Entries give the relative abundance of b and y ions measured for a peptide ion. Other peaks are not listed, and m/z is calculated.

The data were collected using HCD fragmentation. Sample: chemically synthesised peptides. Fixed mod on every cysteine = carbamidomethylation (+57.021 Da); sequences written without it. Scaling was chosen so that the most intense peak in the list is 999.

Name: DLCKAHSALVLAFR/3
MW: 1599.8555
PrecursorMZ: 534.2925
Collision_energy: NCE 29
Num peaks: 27
175.119 172 y1
229.118 232 b2
253.658 20 y4++
322.187 101 y2
363.174 202 b6++
389.149 71 b3
393.224 444 y3
406.690 262 b7++
442.208 313 b8++
498.750 313 b9++
506.309 999 y4
542.817 20 y10++
548.284 111 b10++
588.281 20 b5
604.826 20 b11++
605.377 747 y5
606.864 192 y11++
686.880 686 y12++
718.461 484 y6
725.340 81 b6
789.498 252 y7
876.530 262 y8
883.409 91 b8
996.493 81 b9
1013.589 71 y9
1084.626 61 y10
1095.562 20 b10

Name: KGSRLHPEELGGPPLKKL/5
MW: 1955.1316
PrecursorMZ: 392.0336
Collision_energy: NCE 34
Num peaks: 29
132.102 60 y1
260.197 360 y2
299.718 50 y5++
302.503 30 b8+++
340.204 340 b6++
345.517 170 b9+++
348.244 240 y6++
376.755 40 y7++
383.212 30 b10+++
388.292 260 y3
388.730 50 b7++
402.219 80 b11+++
405.266 160 y8++
421.226 10 b12+++
426.587 40 y12+++
429.257 20 b4
453.251 230 b8++
461.808 30 y9++
501.376 90 y4
517.773 999 b9++
526.329 10 y10++
542.341 10 b5
574.315 70 b10++
598.429 380 y5
602.825 90 b11++
631.336 50 b12++
679.400 130 b6
695.481 50 y6
809.524 50 y8

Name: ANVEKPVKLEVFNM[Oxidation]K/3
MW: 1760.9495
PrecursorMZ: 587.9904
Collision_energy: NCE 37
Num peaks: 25
147.113 100 y1
186.087 999 b2
285.156 180 b3
294.148 190 y2
408.191 180 y3
414.198 80 b4
490.300 10 b9++
512.778 90 y8++
542.293 30 b5
554.822 20 b10++
555.260 250 y4
562.313 20 y9++
610.839 200 y10++
639.346 30 b6
654.328 230 y5
674.886 90 y11++
738.414 70 b7
739.408 70 y12++
783.371 210 y6
788.942 40 y13++
866.509 30 b8
896.455 130 y7
1024.550 60 y8
1123.618 20 y9
1220.671 100 y10

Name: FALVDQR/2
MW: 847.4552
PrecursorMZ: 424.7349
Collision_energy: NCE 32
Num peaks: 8
175.119 70 y1
219.113 380 b2
303.178 999 y2
332.197 40 b3
418.204 180 y3
517.273 250 y4
630.357 420 y5
701.394 200 y6

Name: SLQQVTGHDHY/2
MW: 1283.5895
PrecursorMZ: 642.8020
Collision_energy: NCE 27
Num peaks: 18
182.081 230 y1
201.123 410 b2
319.140 170 y2
329.182 230 b3
434.167 110 y3
457.241 220 b4
542.744 310 y9++
552.265 130 b10++
556.309 120 b5
571.226 110 y4
599.286 130 y10++
628.247 370 y5
657.357 50 b6
729.295 999 y6
828.363 719 y7
956.422 549 y8
966.464 60 b9
1084.481 230 y9